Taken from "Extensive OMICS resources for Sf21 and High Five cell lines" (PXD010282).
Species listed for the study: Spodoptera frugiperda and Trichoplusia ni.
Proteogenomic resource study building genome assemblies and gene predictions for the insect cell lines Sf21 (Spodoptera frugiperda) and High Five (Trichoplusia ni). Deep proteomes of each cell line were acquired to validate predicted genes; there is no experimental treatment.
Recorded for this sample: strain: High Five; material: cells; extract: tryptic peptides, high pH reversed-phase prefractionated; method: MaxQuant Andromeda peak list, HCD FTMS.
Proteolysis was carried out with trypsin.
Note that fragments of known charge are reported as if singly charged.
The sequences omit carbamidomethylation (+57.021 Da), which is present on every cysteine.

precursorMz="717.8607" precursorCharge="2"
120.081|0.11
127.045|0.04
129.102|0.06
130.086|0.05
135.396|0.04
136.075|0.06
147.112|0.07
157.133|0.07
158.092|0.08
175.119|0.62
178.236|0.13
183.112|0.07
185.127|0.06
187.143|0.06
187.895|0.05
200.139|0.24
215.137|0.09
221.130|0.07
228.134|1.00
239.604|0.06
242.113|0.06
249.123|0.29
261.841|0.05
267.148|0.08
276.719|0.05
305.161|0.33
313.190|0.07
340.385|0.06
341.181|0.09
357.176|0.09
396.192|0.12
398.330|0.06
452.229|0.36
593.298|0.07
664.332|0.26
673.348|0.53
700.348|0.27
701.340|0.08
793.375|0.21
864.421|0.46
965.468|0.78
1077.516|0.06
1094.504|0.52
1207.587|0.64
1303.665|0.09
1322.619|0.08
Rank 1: INLETAEASDMIK
Chance of being right: 99%
Modified residues: none
Calculated mass: 1433.7072 Da
Precursor error: -0.2 ppm
Intensity explained: 51%
Measured neutral mass: 1433.707 Da
Ion assignments: 228.134 b2, 965.468 y9, 1207.587 y11, 1094.504 y10, 864.421 y8, 664.332 y6, 200.139 a2, 793.375 y7, 357.176 int(NLE), 147.112 y1, 593.298 y5, 129.102 y1-H2O, 130.086 y1-NH3